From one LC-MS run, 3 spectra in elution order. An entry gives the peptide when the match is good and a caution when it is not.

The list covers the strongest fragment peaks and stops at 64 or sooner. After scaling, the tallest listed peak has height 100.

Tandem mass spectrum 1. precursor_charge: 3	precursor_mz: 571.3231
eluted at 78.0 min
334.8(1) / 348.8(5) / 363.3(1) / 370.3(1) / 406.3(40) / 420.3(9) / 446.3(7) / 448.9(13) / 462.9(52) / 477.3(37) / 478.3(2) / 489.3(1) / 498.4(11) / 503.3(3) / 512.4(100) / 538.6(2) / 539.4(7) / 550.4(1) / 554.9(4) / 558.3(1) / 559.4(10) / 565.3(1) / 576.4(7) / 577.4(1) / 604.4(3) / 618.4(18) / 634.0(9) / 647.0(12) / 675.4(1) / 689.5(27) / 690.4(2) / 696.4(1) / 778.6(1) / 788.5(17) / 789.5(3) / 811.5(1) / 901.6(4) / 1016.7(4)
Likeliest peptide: (+229.16)-SQ(+0.98)IHDIVLVGGSTR [very strong]
Chemical formula: C71[13C]4H127N20[15N]O24
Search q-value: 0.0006
Species: Homo sapiens
Labelled peaks: y(4) = 420.3 | y(5) = 477.3 | y(6) = 576.4 | y(7) = 689.5 | y(8) = 788.5 | y(9) = 901.6 | y(10) = 1016.7 | y(12)++ = 634.0 | b(2) = 446.3 | b(3) = 559.4 | b(4)++ = 348.8 | b(5) = 811.5 | b(5)++ = 406.3 | b(6)++ = 462.9 | b(7)++ = 512.4 | b(9)++ = 618.4 | b(10)++ = 647.0 | b(7)-H2O++ = 503.3 | y(5) iso1 = 478.3 | y(6) iso1 = 577.4 | y(7) iso1 = 690.4 | y(8) iso1 = 789.5

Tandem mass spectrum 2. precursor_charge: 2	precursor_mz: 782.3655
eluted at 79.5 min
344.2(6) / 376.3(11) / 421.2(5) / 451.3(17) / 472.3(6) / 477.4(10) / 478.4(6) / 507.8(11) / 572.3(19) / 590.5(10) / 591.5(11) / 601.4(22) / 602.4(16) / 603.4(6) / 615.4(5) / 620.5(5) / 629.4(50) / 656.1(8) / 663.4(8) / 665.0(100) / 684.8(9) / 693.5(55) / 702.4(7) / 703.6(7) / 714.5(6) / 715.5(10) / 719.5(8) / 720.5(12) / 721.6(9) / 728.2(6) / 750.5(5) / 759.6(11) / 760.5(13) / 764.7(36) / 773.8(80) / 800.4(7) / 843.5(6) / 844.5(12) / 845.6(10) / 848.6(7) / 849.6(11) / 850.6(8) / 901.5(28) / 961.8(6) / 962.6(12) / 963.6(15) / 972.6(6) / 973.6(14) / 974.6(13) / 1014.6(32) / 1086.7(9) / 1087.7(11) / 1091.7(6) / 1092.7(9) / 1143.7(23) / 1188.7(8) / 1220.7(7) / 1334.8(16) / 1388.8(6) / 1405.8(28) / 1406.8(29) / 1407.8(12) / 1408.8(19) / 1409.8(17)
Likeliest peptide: (+229.16)-WANYHLENAGC(+57.02) [very strong]
Chemical formula: C66[13C]4H99N18[15N]O20S
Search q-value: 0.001
Species: Homo sapiens
Labelled peaks: y(4) = 421.2 | y(6) = 663.4 | y(7) = 800.4 | y(8) = 963.6 | b(3) = 601.4 | b(5) = 901.5 | b(5)++ = 451.3 | b(6) = 1014.6 | b(6)++ = 507.8 | b(7) = 1143.7 | b(8)++ = 629.4 | b(9)++ = 665.0 | b(10)++ = 693.5 | precursor-H2O++ = 773.8

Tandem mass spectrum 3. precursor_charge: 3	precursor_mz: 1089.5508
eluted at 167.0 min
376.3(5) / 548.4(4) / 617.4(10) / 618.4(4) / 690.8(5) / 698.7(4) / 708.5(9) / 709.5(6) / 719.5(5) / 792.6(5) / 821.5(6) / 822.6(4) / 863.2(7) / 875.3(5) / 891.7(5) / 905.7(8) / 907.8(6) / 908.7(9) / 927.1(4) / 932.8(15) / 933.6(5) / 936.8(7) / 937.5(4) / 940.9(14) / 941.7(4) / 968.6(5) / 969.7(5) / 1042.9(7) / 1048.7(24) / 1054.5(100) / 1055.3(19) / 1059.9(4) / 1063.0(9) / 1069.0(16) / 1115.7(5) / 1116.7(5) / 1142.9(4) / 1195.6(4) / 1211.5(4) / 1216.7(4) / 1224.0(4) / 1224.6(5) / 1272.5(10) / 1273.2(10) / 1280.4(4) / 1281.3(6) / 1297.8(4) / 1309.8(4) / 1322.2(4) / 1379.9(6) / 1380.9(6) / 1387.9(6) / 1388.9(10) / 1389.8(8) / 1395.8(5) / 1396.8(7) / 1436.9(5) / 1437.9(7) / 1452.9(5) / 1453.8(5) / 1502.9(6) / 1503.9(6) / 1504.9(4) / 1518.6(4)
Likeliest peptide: (+229.16)-HTGPGILSM(+15.99)ANAGPNTN(+0.98)GSQFFIC(+57.02)TAK(+229.16) [moderate]
Labelled peaks: y(1) = 376.3 | y(3) = 548.4 | y(4) = 708.5 | y(5) = 821.5 | y(6) = 968.6 | y(7) = 1115.7 | y(10) = 1387.9 | y(11) = 1502.9 | b(6) = 792.6 | b(7) = 905.7 | b(12) = 1395.8 | b(13) = 1452.9 | b(17)++ = 940.9 | b(23)++ = 1280.4 | y(5) iso1 = 822.6 | b(13) iso1 = 1453.8 | y(11) iso1 = 1503.9

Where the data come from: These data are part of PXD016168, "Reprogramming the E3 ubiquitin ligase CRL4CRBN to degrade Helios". Sample origin: Homo sapiens. Recorded for this sample: run type: fraction series; strain: Jurkat; material: cells; health: T-cell acute lymphoblastic leukemia cell line; time: 4 hours; tmt channels: vehicle (DMSO) x3, ALV1 1 µM, ALV2 1 µM; fraction: 20. Proteolysis was carried out with trypsin. The instrument was Orbitrap Fusion Lumos, and the fragmentation method was CID. Low-resolution MS/MS; allow 0.5 m/z on fragment masses.